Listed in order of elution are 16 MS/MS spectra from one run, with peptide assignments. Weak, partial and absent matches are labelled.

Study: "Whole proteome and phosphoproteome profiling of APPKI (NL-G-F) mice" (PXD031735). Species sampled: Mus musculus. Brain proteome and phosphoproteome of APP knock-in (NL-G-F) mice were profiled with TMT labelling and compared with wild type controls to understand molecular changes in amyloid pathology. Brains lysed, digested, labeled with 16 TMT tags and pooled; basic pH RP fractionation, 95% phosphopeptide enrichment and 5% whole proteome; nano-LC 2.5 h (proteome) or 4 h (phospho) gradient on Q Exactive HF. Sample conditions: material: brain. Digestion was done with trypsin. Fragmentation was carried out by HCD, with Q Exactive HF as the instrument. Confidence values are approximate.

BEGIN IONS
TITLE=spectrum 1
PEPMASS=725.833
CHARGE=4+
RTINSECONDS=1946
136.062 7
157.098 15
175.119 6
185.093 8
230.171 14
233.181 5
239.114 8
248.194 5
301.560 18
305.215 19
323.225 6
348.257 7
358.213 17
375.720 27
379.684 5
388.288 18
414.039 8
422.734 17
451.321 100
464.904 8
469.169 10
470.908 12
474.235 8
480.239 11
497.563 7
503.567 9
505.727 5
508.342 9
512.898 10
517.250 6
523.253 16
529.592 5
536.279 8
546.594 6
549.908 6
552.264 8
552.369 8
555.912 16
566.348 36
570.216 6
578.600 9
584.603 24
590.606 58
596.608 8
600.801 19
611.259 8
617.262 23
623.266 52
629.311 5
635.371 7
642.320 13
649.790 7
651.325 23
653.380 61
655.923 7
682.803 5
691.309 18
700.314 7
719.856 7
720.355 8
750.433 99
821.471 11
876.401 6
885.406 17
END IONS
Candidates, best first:
#1 (tmtpro)-QRGS(ph)ETGS(ph)ETHESDLAPSDK(tmtpro) as its M+1 isotope 50%
#2 (tmtpro)-QRGS(ph)ET(ph)GSETHESDLAPSDK(tmtpro) as its M+1 isotope 40%
#3 (tmtpro)-QRGS(ph)ETGSET(ph)HESDLAPSDK(tmtpro) as its M+1 isotope 5%
Protein match: Protein PRRC2A (Prrc2a, Q7TSC1)
Protein positions: 1101-1120
Observed mass: 2899.303 Da (M+1 peak)
Ion assignments (best match): 305.215 = cleaved tag; 358.213 = b4-H3PO4++; 375.720 = y4++; 422.734 = b5-H3PO4++; 451.321 = y1; 469.169 = internal HESD; 566.348 = y2; 635.371 = y3-H2O; 649.790 = b9-H3PO4++; 653.380 = y3; 655.923 = b14+++; 700.314 = b10-H3PO4++; 750.433 = y4; 821.471 = y5

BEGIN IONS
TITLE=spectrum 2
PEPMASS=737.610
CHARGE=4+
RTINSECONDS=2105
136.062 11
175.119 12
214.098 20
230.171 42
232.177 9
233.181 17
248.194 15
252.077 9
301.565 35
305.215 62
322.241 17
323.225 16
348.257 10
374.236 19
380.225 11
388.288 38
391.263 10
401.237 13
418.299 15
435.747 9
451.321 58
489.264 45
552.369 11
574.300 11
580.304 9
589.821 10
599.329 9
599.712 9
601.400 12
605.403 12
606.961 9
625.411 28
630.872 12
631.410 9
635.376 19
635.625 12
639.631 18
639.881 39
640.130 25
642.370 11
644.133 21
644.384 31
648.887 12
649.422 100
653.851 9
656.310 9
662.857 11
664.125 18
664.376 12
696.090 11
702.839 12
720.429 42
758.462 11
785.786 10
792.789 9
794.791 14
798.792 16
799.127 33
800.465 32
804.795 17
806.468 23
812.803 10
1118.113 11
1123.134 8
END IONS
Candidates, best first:
#1 (tmtpro)-S(ph)DRRS(ph)VAS(ph)S(ph)QPAK(tmtpro)PTK(tmtpro) 90%
Protein match: Tight junction protein 1 (Tjp1, P39447)
Protein positions: 171-186
Observed mass: 2946.411 Da
Ion assignments: 305.215 = cleaved tag; 401.237 = b4-H3PO4++; 451.321 = y1; 489.264 = b2-H3PO4; 552.369 = y2; 601.400 = internal PAK(tmtpro); 625.411 = y6++; 631.410 = y3-H2O; 649.422 = y3

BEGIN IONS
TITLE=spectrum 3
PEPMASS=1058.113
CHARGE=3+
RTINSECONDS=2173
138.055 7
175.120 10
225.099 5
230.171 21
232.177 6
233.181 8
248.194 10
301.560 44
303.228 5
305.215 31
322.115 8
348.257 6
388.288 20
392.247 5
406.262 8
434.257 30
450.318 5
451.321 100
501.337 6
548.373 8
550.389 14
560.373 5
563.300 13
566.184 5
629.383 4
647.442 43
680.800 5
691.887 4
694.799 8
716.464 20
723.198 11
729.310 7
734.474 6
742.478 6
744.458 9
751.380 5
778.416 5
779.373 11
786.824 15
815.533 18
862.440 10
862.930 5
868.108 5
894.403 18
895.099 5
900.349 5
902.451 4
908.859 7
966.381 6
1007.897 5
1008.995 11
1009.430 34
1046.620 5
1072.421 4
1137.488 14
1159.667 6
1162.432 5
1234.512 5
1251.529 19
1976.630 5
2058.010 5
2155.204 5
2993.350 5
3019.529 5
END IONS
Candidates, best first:
#1 (tmtpro)-EESEDDQNHS(ph)DEDNTEVS(ph)PVK(tmtpro) as its M+1 isotope 95%
Protein match: Ras-specific guanine nucleotide-releasing factor 1 (Rasgrf1, P27671)
Protein positions: 828-848
Observed mass: 3171.317 Da (M+1 peak)
Ion assignments: 305.215 = cleaved tag; 406.262 = a1; 434.257 = b1; 451.321 = y1; 550.389 = y2; 563.300 = b2; 647.442 = y3; 694.799 = b9++; 716.464 = y4-H3PO4; 729.310 = b10-H3PO4++; 751.380 = a4; 779.373 = b4; 786.824 = b11-H3PO4++; 815.533 = y5-H3PO4; 894.403 = b5; 908.859 = b13-H3PO4++; 1009.430 = b6; 1137.488 = b7; 1159.667 = y8-H3PO4; 1234.512 = b8-NH3; 1251.529 = b8

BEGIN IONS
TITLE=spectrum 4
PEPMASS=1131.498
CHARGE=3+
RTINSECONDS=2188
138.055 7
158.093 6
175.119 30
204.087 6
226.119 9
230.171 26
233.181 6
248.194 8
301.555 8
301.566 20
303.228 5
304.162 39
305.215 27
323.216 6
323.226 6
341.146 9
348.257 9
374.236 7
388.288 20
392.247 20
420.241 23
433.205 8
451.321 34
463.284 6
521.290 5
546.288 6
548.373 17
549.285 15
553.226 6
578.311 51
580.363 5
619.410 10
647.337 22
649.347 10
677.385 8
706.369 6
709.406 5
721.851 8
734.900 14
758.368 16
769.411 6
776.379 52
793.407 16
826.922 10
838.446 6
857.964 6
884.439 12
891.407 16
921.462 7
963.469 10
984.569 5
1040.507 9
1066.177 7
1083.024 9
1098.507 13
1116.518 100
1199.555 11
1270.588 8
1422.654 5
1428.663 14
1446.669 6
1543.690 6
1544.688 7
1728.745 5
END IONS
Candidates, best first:
#1 (tmtpro)-SADAGSQK(tmtpro)DS(ph)DDSAAT(ph)PQDETIEER as its M+1 isotope 99%
Protein match: Triple functional domain protein (Trio, Q0KL02)
Protein positions: 1809-1833
Observed mass: 3391.472 Da (M+1 peak)
Ion assignments: 158.093 = y1-NH3; 175.119 = y1; 226.119 = internal PQ; 304.162 = y2; 305.215 = cleaved tag; 341.146 = internal PQD; 392.247 = b1; 433.205 = y3; 463.284 = b2; 546.288 = y4; 578.311 = b3; 647.337 = y5; 649.347 = b4; 677.385 = b8++; 706.369 = b5; 734.900 = b9++; 758.368 = y6-H2O; 769.411 = b10-H3PO4++; 776.379 = y6; 793.407 = b6; 826.922 = b11-H3PO4++; 884.439 = b12-H3PO4++; 891.407 = y7; 921.462 = b7; 963.469 = b14-H3PO4++; 1098.507 = precursor-H3PO4+++; 1116.518 = y9; 1199.555 = y10-H3PO4; 1270.588 = y11-H3PO4; 1428.663 = y13-H3PO4; 1543.690 = y14-H3PO4; 1544.688 = y14-H3PO4 isotope

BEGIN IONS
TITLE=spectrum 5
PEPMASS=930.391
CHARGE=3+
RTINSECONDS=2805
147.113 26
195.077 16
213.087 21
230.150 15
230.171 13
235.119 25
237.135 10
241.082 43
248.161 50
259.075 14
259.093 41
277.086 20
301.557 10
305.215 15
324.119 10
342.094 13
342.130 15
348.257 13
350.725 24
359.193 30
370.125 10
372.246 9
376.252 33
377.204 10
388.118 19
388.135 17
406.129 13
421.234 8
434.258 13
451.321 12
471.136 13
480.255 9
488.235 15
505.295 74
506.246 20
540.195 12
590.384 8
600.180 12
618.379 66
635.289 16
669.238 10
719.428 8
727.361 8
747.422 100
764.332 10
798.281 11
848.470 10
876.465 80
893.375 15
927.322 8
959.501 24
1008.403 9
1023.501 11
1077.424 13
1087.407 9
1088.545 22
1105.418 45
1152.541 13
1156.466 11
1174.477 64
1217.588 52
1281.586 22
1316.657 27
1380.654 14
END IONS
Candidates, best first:
#1 (tmtpro)-EMGTDGYSDSEHY(ph)LPMEGQTR as its M+2 isotope 30%
#2 none of these 70%
Observed mass: 2788.151 Da (M+2 peak)
Ion assignments: 305.215 = cleaved tag; 434.258 = b1; 764.332 = y12++; 1156.466 = y9-H2O; 1174.477 = y9

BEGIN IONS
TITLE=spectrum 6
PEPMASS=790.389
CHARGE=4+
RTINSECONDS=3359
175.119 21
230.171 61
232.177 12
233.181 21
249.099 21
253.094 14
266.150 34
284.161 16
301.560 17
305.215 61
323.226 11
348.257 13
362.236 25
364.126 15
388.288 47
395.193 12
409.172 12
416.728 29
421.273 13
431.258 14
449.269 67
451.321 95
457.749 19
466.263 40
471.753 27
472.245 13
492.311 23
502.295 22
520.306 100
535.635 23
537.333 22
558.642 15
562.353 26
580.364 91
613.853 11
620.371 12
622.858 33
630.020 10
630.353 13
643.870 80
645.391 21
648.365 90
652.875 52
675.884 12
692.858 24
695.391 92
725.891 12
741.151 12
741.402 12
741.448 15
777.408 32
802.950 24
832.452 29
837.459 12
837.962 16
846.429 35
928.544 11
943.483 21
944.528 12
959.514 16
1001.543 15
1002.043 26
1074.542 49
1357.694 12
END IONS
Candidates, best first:
#1 (tmtpro)-GSAQES(ph)LDTIS(ph)PK(tmtpro)N(deam)QHDEK(tmtpro) as its M+1 isotope 75%
#2 (tmtpro)-GSAQES(ph)LDTIS(ph)PK(tmtpro)NQ(deam)HDEK(tmtpro) as its M+1 isotope 15%
Protein match: Microtubule-associated protein 2 (Map2, P20357)
Protein positions: 598-616
Observed mass: 3157.527 Da (M+1 peak)
Ion assignments (best match): 253.094 = internal HD; 305.215 = cleaved tag; 362.236 = b1; 416.728 = y4++; 421.273 = a2; 431.258 = b2-H2O; 449.269 = b2; 451.321 = y1; 471.753 = y5-H2O++; 472.245 = y5-NH3++; 492.311 = a3; 502.295 = b3-H2O; 520.306 = b3; 535.635 = y8+++; 562.353 = y2-H2O; 580.364 = y2; 620.371 = a4; 630.353 = b4-H2O; 645.391 = internal PK(tmtpro)N(deam); 648.365 = b4; 695.391 = y3; 777.408 = b5; 802.950 = y8++; 832.452 = y4; 837.459 = y9-H3PO4++; 837.962 = y9-H3PO4++ isotope; 846.429 = b6-H3PO4; 943.483 = y5-NH3; 944.528 = y11-H3PO4++; 959.514 = b7-H3PO4; 1002.043 = y12-H3PO4++; 1074.542 = b8-H3PO4

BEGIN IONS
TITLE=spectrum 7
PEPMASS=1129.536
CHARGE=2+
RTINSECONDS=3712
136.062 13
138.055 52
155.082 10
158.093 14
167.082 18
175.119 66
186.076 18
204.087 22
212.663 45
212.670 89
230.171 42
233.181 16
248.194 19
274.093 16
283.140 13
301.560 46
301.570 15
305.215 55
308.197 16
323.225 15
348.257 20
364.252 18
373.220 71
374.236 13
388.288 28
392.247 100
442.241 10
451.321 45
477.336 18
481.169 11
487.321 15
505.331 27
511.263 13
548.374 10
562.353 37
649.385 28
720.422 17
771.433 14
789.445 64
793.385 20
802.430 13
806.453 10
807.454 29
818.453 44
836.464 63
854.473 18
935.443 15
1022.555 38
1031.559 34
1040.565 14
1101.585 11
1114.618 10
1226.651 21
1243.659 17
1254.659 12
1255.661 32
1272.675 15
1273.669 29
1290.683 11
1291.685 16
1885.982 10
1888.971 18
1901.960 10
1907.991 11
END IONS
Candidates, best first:
#1 (tmtpro)-SIGSAS(ph)PGPGQPPLSS(ph)PTR as its M+1 isotope 80%
#2 (tmtpro)-SIGSASPGPGQPPLS(ph)S(ph)PTR as its M+1 isotope 15%
Protein match: Palmitoyltransferase ZDHHC5 (Zdhhc5, Q8VDZ4)
Protein positions: 679-697
Observed mass: 2257.057 Da (M+1 peak)
Ion assignments (best match): 158.093 = y1-NH3; 175.119 = y1; 283.140 = internal PGQ; 305.215 = cleaved tag; 308.197 = internal PPL; 364.252 = a1; 373.220 = y3; 392.247 = b1; 442.241 = y4-H3PO4; 477.336 = a2; 487.321 = b2-H2O; 505.331 = b2; 562.353 = b3; 649.385 = b4; 720.422 = b5; 789.445 = b6-H3PO4; 836.464 = y8-H3PO4; 1040.565 = b9-H3PO4; 1272.675 = y13-H3PO4; 1273.669 = y13-H3PO4 isotope

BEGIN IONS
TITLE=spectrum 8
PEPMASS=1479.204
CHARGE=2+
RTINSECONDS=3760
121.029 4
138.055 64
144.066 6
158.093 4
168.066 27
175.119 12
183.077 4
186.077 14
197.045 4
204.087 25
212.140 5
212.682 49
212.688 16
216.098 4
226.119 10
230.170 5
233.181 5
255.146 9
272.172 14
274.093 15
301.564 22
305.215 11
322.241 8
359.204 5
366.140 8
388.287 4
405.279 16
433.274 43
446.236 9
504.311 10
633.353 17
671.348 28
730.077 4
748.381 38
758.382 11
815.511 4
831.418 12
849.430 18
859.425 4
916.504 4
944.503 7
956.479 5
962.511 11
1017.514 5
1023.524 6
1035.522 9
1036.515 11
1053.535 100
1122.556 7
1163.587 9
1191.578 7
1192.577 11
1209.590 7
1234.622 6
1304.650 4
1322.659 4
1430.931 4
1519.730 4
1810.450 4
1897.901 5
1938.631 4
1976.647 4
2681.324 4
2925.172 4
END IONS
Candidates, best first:
#1 (tmtpro)-QAEDTISNASSQLSS(ph)PPTSPQSSPR as its M+1 isotope 98%
Protein match: Rap guanine nucleotide exchange factor 2 (Rapgef2, Q8CHG7)
Protein positions: 1101-1125
Observed mass: 2956.393 Da (M+1 peak)
Ion assignments: 158.093 = y1-NH3; 175.119 = y1; 216.098 = internal SQ; 226.119 = internal PQ; 255.146 = y2-NH3; 272.172 = y2; 305.215 = cleaved tag; 359.204 = y3; 405.279 = a1; 433.274 = b1; 446.236 = y4; 504.311 = b2; 633.353 = b3; 671.348 = y6; 748.381 = b4; 758.382 = y7; 831.418 = b5-H2O; 849.430 = b5; 859.425 = y8; 944.503 = b6-H2O; 956.479 = y9; 962.511 = b6; 1035.522 = y10-H2O; 1036.515 = y10-NH3; 1053.535 = y10; 1122.556 = y11-H3PO4; 1163.587 = b8; 1209.590 = y12-H3PO4; 1234.622 = b9; 1519.730 = b12-NH3

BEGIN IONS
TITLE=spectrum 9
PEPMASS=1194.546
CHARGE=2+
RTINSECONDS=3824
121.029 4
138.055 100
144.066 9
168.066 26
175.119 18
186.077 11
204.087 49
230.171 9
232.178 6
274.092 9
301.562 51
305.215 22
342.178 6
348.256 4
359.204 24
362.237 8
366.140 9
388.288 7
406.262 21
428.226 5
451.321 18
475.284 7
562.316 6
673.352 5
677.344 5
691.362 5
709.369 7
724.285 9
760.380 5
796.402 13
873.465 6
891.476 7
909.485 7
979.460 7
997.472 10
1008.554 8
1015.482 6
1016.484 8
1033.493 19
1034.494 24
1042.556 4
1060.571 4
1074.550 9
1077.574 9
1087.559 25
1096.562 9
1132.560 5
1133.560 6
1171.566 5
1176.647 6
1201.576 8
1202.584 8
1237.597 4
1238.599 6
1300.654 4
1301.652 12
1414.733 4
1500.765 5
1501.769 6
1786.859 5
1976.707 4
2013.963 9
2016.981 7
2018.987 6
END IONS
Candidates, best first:
#1 (tmtpro)-TSSESIVS(ph)VPASSTSGS(ph)PSR as its M+1 isotope 85%
#2 none of these 15%
Protein match: Actin-binding LIM protein 2 (Ablim2, Q8BL65)
Protein positions: 278-297
Observed mass: 2387.077 Da (M+1 peak)
Ion assignments: 175.119 = y1; 305.215 = cleaved tag; 342.178 = y3-NH3; 359.204 = y3; 366.140 = internal VS(ph)V; 406.262 = b1; 428.226 = y4-H3PO4; 475.284 = b2-H2O; 562.316 = b3-H2O; 691.362 = b4-H2O; 709.369 = b4; 796.402 = b5; 891.476 = b6-H2O; 909.485 = b6; 1008.554 = b7; 1015.482 = y11-H3PO4; 1016.484 = y11-H3PO4 isotope; 1077.574 = b8-H3PO4; 1176.647 = b9-H3PO4; 1786.859 = b15-H2O

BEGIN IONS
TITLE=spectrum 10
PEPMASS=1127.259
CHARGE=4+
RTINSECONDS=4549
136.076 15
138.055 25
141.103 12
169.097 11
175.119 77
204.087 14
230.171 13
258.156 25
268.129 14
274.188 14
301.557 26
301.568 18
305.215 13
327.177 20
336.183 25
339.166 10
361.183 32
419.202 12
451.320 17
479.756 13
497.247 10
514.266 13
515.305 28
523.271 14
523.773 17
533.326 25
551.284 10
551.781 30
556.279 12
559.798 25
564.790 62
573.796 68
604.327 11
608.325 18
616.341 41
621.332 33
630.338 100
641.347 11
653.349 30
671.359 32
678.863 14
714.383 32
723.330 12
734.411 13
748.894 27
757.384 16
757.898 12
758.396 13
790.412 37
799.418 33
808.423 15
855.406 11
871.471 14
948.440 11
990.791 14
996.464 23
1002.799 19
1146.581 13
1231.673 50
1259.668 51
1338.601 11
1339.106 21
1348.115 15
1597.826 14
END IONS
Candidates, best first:
#1 (tmtpro)-SRGEHSSTLPASTPSYTS(ph)GTSPTSLSSLEEDSDSS(ph)PSRR as its M+1 isotope 25%
#2 (tmtpro)-SRGEHSSTLPAST(ph)PSYTSGTSPTSLSSLEEDSDS(ph)SPSRR as its M+1 isotope 20%
#3 (tmtpro)-SRGEHSSTLPASTPSYTSGTS(ph)PTSLSSLEEDSDS(ph)SPSRR as its M+1 isotope 10%
#4 none of these 45%
Observed mass: 4505.007 Da (M+1 peak)
Ion assignments (best match): 136.076 = imm Y; 141.103 = internal PA-CO; 169.097 = internal PA; 175.119 = y1; 258.156 = y4++; 305.215 = cleaved tag; 336.183 = y6-H3PO4++; 479.756 = b6++; 514.266 = b7-H2O++; 515.305 = y4; 523.271 = b7++; 523.773 = b7++ isotope; 564.790 = b8-H2O++; 573.796 = b8++; 621.332 = b9-H2O++; 630.338 = b9++; 671.359 = y6-H3PO4; 678.863 = b10++; 714.383 = b11++; 734.411 = b4; 748.894 = b12-H2O++; 757.898 = b12++; 758.396 = b12++ isotope; 799.418 = b13-H2O++; 808.423 = b13++; 871.471 = b5; 1146.581 = b8; 1231.673 = a9; 1259.668 = b9; 1597.826 = b13-H2O

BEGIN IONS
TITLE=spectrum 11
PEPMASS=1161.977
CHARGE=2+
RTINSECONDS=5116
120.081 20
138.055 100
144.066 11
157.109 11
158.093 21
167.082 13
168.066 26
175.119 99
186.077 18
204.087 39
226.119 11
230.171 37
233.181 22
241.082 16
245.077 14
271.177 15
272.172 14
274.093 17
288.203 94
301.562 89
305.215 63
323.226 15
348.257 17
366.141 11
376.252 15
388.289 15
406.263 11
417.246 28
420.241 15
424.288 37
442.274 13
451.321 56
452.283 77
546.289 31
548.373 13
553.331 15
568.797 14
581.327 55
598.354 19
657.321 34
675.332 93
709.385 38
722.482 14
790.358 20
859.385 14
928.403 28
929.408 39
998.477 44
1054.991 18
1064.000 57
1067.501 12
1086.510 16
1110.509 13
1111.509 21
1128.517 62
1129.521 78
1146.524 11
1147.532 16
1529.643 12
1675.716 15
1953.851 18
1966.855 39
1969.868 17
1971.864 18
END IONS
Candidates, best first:
#1 (tmtpro)-FEQSSDS(ph)ISS(ph)DEEELR as its M+1 isotope 40%
#2 (tmtpro)-FEQSSDSIS(ph)S(ph)DEEELR as its M+1 isotope 30%
#3 (tmtpro)-FEQSS(ph)DSISS(ph)DEEELR as its M+1 isotope 10%
#4 (tmtpro)-FEQSSDS(ph)IS(ph)SDEEELR as its M+1 isotope 5%
Protein match: RUN domain-containing protein 3B (Rundc3b, Q6PDC0)
Protein positions: 208-223
Observed mass: 2321.939 Da (M+1 peak)
Ion assignments (best match): 120.081 = imm F; 157.109 = y1-H2O; 158.093 = y1-NH3; 175.119 = y1; 271.177 = y2-NH3; 288.203 = y2; 305.215 = cleaved tag; 417.246 = y3; 424.288 = a1; 452.283 = b1; 546.289 = y4; 553.331 = a2; 581.327 = b2; 657.321 = y5-H2O; 675.332 = y5; 709.385 = b3; 790.358 = y6; 859.385 = y7-H3PO4; 998.477 = b6; 1067.501 = b7-H3PO4

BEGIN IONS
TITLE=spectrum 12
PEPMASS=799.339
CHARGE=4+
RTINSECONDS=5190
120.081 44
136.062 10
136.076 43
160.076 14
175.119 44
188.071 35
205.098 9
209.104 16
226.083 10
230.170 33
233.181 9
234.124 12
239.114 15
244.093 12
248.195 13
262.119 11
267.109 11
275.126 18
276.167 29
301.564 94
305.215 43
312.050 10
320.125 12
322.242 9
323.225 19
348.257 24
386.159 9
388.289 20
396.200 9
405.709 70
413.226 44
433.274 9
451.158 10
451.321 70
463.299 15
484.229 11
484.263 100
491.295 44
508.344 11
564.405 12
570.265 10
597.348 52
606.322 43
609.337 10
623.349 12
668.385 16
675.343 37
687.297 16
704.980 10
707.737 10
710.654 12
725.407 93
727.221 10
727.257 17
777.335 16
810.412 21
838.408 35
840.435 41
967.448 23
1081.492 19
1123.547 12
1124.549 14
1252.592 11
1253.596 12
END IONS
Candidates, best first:
#1 (tmtpro)-WDS(ph)YENFNQHHEDS(ph)VDGALAHTR as its M+2 isotope 99%
Protein match: Tensin-2 (Tns2, Q8CGB6)
Protein positions: 453-475
Observed mass: 3193.327 Da (M+2 peak)
Ion assignments: 120.081 = imm F; 136.076 = imm Y; 175.119 = y1; 209.104 = internal AH; 226.083 = internal EN-H2O; 234.124 = y4-NH3++; 239.114 = internal HT; 244.093 = internal EN; 262.119 = internal NF; 267.109 = internal HE; 275.126 = internal HH; 276.167 = y2; 305.215 = cleaved tag; 396.200 = y3-NH3; 413.226 = y3; 463.299 = a1; 484.263 = y4; 491.295 = b1; 597.348 = y5; 606.322 = b2; 668.385 = y6; 675.343 = b3-H3PO4; 725.407 = y7; 838.408 = b4-H3PO4; 840.435 = y8; 967.448 = b5-H3PO4; 1081.492 = b6-H3PO4; 1123.547 = y11-H3PO4; 1124.549 = y11-H3PO4 isotope; 1252.592 = y12-H3PO4; 1253.596 = y12-H3PO4 isotope

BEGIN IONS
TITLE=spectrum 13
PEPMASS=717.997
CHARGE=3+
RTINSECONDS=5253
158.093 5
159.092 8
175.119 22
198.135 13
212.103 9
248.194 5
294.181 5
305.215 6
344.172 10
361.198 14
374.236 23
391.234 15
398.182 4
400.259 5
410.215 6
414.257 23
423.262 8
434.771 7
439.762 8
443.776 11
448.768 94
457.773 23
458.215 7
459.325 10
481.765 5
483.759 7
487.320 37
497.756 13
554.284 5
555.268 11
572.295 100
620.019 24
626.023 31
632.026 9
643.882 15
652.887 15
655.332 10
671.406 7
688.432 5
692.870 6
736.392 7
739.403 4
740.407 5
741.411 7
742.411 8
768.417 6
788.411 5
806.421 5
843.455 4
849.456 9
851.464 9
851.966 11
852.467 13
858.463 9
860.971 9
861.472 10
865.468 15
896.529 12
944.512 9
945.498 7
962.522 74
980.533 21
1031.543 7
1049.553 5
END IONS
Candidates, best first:
#1 (tmtpro)-S(ph)LPSRS(ph)PPIT(ph)PNWR 95%
Protein match: Tyrosine-protein phosphatase non-receptor type 3 (Ptpn3, A2ALK8)
Protein positions: 367-380
Observed mass: 2150.969 Da
Ion assignments: 158.093 = y1-NH3; 159.092 = imm W; 175.119 = y1; 212.103 = internal PN; 305.215 = cleaved tag; 344.172 = y2-NH3; 361.198 = y2; 398.182 = internal PNW; 414.257 = b5-H3PO4++; 458.215 = y3-NH3; 481.765 = y8-H3PO4++; 487.320 = b2-H3PO4; 497.756 = b6-H3PO4++; 554.284 = y4-H2O; 555.268 = y4-NH3; 572.295 = y4; 655.332 = y5-H3PO4; 671.406 = b4-H3PO4; 768.417 = y6-H3PO4; 865.468 = y7-H3PO4; 962.522 = y8-H3PO4

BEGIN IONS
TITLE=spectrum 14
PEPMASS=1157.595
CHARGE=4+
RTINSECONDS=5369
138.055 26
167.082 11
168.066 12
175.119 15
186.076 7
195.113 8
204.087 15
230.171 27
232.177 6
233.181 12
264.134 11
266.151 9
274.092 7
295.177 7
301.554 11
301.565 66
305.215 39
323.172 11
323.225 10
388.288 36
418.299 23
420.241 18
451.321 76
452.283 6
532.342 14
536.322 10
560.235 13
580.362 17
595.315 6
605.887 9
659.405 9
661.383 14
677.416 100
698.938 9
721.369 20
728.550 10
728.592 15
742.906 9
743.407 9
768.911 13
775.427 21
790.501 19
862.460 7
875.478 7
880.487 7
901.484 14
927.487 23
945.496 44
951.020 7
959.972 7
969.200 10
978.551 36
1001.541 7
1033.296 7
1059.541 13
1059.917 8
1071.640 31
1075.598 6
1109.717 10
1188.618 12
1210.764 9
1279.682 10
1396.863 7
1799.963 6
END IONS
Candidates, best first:
#1 (tmtpro)-LNENST(ph)PEK(tmtpro)TDVTPSTTS(ph)PPSYDSVTK(tmtpro)PEK(tmtpro) as its M+1 isotope 40%
#2 (tmtpro)-LNENST(ph)PEK(tmtpro)TDVT(ph)PSTTSPPSYDSVTK(tmtpro)PEK(tmtpro) as its M+1 isotope 10%
#3 (tmtpro)-LNENST(ph)PEK(tmtpro)TDVTPS(ph)TTSPPSYDSVTK(tmtpro)PEK(tmtpro) as its M+1 isotope 5%
#4 (tmtpro)-LNENSTPEK(tmtpro)TDVT(ph)PSTTS(ph)PPSYDSVTK(tmtpro)PEK(tmtpro) as its M+1 isotope 5%
#5 none of these 40%
Observed mass: 4626.351 Da (M+1 peak)
Ion assignments (best match): 305.215 = cleaved tag; 418.299 = b1; 451.321 = y1; 532.342 = b2; 560.235 = internal PPSYD; 580.362 = y2; 605.887 = y5++; 659.405 = y3-H2O; 661.383 = b3; 677.416 = y3; 698.938 = y7++; 775.427 = b4; 862.460 = b5; 875.478 = internal PEK(tmtpro)TD; 945.496 = b6-H3PO4; 978.551 = y12++; 1059.541 = b13++; 1109.717 = y4; 1210.764 = y5; 1396.863 = y7

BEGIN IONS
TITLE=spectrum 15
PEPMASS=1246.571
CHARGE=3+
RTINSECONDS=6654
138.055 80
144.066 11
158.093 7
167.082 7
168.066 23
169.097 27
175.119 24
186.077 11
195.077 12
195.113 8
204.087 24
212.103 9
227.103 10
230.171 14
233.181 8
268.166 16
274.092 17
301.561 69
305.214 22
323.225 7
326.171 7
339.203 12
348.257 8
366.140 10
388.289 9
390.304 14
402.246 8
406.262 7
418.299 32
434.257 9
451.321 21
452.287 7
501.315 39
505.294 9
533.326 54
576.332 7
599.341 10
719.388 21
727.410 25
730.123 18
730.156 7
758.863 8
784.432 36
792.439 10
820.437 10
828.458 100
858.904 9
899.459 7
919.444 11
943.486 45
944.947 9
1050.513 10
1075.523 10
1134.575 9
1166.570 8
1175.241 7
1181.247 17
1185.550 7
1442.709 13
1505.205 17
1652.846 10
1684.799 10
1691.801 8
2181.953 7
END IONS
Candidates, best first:
#1 (tmtpro)-LDGETAS(ph)DS(ph)ESRAETAPLPTSVDDTPEVLNR as its M+1 isotope 55%
#2 (tmtpro)-LDGETAS(ph)DSESRAET(ph)APLPTSVDDTPEVLNR as its M+1 isotope 15%
#3 (tmtpro)-LDGETAS(ph)DSES(ph)RAETAPLPTSVDDTPEVLNR as its M+1 isotope 15%
#4 none of these 15%
Protein match: Phosphatidate cytidylyltransferase 2 (Cds2, Q99L43)
Protein positions: 26-56
Observed mass: 3736.691 Da (M+1 peak)
Ion assignments (best match): 158.093 = y1-NH3; 175.119 = y1; 305.214 = cleaved tag; 326.171 = internal PEV; 390.304 = a1; 402.246 = y3; 418.299 = b1; 501.315 = y4; 533.326 = b2; 719.388 = b4; 727.410 = y6; 792.439 = a5; 820.437 = b5; 828.458 = y7; 943.486 = y8; 1075.523 = b8-H3PO4; 1134.575 = y21++; 1442.709 = y13; 1652.846 = y15

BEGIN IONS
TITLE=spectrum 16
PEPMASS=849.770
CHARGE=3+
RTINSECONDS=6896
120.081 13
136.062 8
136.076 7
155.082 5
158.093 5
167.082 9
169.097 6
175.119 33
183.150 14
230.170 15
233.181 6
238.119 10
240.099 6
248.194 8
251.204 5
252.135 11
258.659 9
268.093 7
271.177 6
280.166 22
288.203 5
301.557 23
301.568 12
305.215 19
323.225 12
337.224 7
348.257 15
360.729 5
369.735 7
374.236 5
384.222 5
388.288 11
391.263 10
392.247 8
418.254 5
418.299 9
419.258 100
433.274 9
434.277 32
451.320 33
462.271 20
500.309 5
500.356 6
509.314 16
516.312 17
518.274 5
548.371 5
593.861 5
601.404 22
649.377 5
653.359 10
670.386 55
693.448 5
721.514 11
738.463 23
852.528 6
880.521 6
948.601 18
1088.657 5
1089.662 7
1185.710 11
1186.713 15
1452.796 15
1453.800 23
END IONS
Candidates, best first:
#1 (tmtpro)-NPPGPISS(ph)EPAS(ph)PLHTIVIR as its M+1 isotope 55%
#2 (tmtpro)-NPPGPIS(ph)SEPAS(ph)PLHTIVIR as its M+1 isotope 40%
Protein match: SLIT-ROBO Rho GTPase-activating protein 3 (Srgap3, Q812A2)
Protein positions: 1000-1019
Observed mass: 2546.288 Da (M+1 peak)
Ion assignments (best match): 155.082 = internal PG; 158.093 = y1-NH3; 169.097 = internal PA; 175.119 = y1; 252.135 = internal PPG; 271.177 = y2-NH3; 288.203 = y2; 305.215 = cleaved tag; 360.729 = y6-H2O++; 369.735 = y6++; 391.263 = a1; 419.258 = b1; 462.271 = internal PPGPI; 500.356 = y4; 509.314 = y9-H3PO4++; 516.312 = b2; 601.404 = y5; 653.359 = b4-NH3; 670.386 = b4; 738.463 = y6; 852.528 = a6; 880.521 = b6; 948.601 = y8; 1088.657 = y10-H3PO4; 1089.662 = y10-H3PO4 isotope; 1185.710 = y11-H3PO4; 1186.713 = y11-H3PO4 isotope